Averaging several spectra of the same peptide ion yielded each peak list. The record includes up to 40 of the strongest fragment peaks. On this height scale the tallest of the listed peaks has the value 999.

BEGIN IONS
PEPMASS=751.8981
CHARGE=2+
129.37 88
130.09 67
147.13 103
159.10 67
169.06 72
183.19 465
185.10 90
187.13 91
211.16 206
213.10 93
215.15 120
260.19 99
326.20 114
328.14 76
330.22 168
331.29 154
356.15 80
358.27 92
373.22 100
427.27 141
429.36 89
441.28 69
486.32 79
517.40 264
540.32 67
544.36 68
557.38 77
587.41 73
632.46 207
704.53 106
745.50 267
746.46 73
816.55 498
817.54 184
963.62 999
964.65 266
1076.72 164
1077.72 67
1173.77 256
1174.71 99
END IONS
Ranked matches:
1. VDDPIFAIDWALK, high, 99%
Elemental formula: C72H107N15O20
Calculated mass: 1501.7817 Da
Intensity explained: 71%
Bonds covered: 11 of 12
Labelled peaks: 963.62 -> y8, 816.55 -> y7, 745.50 -> y6, 964.65 -> y8 iso1, 517.40 -> y4, 1173.77 -> y10, 632.46 -> y5, 817.54 -> y7 iso1, 330.22 -> b3, 1076.72 -> y9, 331.29 -> y3, 427.27 -> b4, 215.15 -> b2, 147.13 -> y1, 373.22 -> y6^2+, 1174.71 -> y10 iso1, 260.19 -> y2, 187.13 -> a2, 587.41 -> y10^2+, 746.46 -> y6 iso1, 1077.72 -> y9 iso1, 130.09 -> y1-17, 540.32 -> b5, 159.10 -> immonium W

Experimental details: Species of origin: Zea mays. Method used for fragmentation: HCD. The fragment scans are low resolution (about ±0.5 m/z).